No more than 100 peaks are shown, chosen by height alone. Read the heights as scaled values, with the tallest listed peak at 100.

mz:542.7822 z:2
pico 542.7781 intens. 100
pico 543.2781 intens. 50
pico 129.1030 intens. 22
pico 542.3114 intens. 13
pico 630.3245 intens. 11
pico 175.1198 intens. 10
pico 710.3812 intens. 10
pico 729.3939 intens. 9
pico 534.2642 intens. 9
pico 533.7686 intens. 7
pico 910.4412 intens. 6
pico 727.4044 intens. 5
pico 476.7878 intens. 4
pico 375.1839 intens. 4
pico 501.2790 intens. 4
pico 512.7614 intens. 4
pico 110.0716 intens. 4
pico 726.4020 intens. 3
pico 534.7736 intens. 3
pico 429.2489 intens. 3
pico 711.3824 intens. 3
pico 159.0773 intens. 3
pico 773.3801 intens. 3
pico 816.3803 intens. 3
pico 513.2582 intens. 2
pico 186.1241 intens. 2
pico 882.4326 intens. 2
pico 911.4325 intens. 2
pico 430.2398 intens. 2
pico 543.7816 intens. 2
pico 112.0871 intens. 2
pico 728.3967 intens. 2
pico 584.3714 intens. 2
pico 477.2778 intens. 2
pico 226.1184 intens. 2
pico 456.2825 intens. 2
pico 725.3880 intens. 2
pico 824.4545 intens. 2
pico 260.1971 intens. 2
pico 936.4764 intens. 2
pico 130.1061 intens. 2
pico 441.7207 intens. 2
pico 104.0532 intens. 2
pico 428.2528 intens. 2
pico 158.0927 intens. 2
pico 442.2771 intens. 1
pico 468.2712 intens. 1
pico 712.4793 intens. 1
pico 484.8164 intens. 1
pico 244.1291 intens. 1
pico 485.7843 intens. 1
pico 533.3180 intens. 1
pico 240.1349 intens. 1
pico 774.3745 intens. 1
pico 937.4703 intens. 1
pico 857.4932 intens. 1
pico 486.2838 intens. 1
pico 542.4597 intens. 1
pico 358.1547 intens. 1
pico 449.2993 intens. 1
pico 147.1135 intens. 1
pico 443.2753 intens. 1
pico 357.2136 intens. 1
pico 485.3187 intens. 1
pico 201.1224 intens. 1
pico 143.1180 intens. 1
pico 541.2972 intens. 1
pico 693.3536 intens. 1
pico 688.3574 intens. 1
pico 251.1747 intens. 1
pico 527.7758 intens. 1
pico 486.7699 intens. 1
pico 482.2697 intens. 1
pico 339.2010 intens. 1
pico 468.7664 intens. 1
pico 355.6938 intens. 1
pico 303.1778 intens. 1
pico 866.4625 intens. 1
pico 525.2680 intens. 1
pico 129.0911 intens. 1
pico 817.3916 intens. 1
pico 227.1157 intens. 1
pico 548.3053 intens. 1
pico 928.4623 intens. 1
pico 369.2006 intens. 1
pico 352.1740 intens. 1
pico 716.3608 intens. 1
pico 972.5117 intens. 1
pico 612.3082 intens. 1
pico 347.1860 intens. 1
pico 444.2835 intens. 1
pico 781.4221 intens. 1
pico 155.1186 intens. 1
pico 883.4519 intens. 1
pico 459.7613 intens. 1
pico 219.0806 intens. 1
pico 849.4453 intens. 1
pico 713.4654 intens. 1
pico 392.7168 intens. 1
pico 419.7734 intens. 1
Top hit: MSRPMIGHR
P(correct): 0.90
Modifications: none | Calculated mass: 1083.5430 Da | Cleavages seen: 5 of 8 | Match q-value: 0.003 | Measured neutral mass: 1083.550 Da
Fragment assignments:
  175.1198 y1
  369.2006 y3
  710.3812 y6
  355.6938 y6^2
  219.0806 b2
  375.1839 b3
  716.3608 b6
  773.3801 b7
  910.4412 b8
  158.0927 y1-17
  352.1740 y3-17
  693.3536 y6-17
  358.1547 b3-17
  347.1860 a3
  534.2642 parent-17^2
  542.7781 parent^2
  104.0532 imm. M
  110.0716 imm. H
  112.0871 imm. R-17
  543.2781 parent^2 isotope
  543.7816 parent^2 2nd isotope
  711.3824 y6 isotope

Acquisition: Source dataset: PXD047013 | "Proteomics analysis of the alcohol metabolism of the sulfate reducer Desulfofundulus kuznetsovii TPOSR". The sample originates from Desulfofundulus sp. TPOSR. Sample conditions: strain: TPOSR (DSM 110707); genome: GCF_011393055.1; material: cells; treatment: methanol (20 mM) as electron donor; time: mid-exponential phase. Proteolysis: trypsin. Acquired on Orbitrap Exploris 480 with HCD.